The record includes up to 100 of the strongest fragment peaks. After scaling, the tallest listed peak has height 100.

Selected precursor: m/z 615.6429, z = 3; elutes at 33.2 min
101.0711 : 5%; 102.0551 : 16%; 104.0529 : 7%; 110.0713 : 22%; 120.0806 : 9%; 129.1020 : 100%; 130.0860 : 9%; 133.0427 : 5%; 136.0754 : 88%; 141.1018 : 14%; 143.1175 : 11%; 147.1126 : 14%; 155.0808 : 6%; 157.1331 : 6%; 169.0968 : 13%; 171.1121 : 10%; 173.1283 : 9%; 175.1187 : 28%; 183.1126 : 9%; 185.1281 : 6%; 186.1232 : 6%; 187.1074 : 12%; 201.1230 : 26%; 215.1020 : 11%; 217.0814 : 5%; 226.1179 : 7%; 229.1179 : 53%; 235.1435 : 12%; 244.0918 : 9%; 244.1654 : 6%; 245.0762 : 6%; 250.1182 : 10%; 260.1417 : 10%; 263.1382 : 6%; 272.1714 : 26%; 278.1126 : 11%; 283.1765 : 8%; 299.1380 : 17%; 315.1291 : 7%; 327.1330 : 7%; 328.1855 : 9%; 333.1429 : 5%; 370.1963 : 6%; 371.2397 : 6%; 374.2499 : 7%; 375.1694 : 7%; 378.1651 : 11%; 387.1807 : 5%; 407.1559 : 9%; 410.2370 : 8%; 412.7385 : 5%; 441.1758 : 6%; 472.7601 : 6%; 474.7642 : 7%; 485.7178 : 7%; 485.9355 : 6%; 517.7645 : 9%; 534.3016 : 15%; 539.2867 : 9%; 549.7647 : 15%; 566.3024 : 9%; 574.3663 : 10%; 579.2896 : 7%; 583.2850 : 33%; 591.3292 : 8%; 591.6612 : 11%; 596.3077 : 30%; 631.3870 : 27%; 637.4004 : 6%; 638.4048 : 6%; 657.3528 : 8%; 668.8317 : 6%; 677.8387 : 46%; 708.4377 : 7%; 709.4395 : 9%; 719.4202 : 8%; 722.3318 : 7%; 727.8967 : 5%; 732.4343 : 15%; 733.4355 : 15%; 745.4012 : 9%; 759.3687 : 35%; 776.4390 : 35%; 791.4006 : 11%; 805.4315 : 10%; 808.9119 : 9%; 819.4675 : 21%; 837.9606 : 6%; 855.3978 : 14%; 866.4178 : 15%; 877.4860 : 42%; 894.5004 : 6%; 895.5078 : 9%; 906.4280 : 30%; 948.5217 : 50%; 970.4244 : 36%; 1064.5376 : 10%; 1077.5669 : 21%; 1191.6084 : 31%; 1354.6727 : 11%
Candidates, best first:
- IN(+0.98)VYYNEATGGKYVPR | 99%
PTMs: deamidation on N2
Elemental formula: C84H125N21O26
Calculated monoisotopic mass: 1843.9105 Da
Precursor mass error: -1.9 ppm
From protein: Tubulin beta-4B chain (TUBB4B, P68371)
Position in protein: 47-62
Species: Homo sapiens
Measured neutral mass: 1843.907 Da
Residues whose order the peaks leave open: G11-K12
Peak identities:
m/z 102.0551: immonium E
m/z 136.0754: immonium Y
m/z 175.1187: y1
m/z 186.1232: y3++
m/z 187.1074: int. N(+0.98)V-CO
m/z 201.1230: a2
m/z 215.1020: int. N(+0.98)V
m/z 229.1179: b2
m/z 235.1435: int. VY-CO
m/z 244.0918: int. NE
m/z 250.1182: int. YN-CO
m/z 263.1382: int. VY
m/z 272.1714: y2
m/z 278.1126: int. YN
m/z 299.1380: int. YY-CO
m/z 315.1291: int. NEA
m/z 327.1330: int. YY
m/z 328.1855: b3
m/z 371.2397: y3
m/z 378.1651: int. N(+0.98)VY
m/z 407.1559: int. YNE
m/z 441.1758: int. YYN
m/z 474.7642: y9++
m/z 534.3016: y4
m/z 539.2867: y10++
m/z 596.3077: y11++
m/z 668.8317: y12-H2O++
m/z 677.8387: y12++
m/z 719.4202: y6
m/z 759.3687: y13++
m/z 776.4390: y7
m/z 808.9119: y14++
m/z 866.4178: y15++
m/z 877.4860: y8
m/z 948.5217: y9
m/z 1077.5669: y10
m/z 1191.6084: y11
m/z 1354.6727: y12

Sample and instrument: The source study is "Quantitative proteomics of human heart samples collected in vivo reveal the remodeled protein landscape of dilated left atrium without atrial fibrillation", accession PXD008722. Taxon: Homo sapiens. Proteins were proteolysed with trypsin. The measurements used Q Exactive as the mass spectrometer and HCD for fragmentation.